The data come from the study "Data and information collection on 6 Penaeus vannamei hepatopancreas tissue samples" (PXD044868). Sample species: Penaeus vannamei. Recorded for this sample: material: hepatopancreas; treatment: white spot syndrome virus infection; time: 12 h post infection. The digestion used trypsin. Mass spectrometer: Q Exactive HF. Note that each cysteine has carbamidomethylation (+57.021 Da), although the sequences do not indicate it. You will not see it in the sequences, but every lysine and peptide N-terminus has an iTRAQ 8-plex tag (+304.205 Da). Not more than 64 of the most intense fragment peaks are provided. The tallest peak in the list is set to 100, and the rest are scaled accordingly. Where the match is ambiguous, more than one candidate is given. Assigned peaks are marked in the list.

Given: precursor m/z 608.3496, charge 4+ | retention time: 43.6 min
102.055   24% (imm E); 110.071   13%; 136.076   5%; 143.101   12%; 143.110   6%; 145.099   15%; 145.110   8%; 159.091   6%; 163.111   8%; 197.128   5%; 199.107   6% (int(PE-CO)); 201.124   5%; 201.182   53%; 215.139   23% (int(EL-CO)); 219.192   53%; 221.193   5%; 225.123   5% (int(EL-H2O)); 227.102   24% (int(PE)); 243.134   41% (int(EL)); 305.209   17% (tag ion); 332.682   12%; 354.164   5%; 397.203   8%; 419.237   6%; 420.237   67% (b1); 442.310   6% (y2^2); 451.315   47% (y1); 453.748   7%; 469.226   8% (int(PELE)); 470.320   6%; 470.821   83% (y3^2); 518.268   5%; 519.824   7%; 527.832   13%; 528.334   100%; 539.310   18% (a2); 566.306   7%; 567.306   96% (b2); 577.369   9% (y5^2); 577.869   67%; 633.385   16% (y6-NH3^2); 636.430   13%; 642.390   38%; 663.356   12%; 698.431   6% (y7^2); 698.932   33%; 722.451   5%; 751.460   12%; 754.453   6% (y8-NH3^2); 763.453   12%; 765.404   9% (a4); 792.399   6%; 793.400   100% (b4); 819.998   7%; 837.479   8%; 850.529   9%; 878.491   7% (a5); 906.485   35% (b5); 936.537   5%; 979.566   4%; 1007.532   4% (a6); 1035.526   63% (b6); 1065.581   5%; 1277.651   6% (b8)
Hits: {"DFPELELEVNGKK": "90%"}
Precursor error: -9.9 ppm
Explained intensity: 54%
Backbone bonds with an ion: 9 of 12
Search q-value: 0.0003
Residues the ladder does not order: P3-E4, L7-E8, V9-N10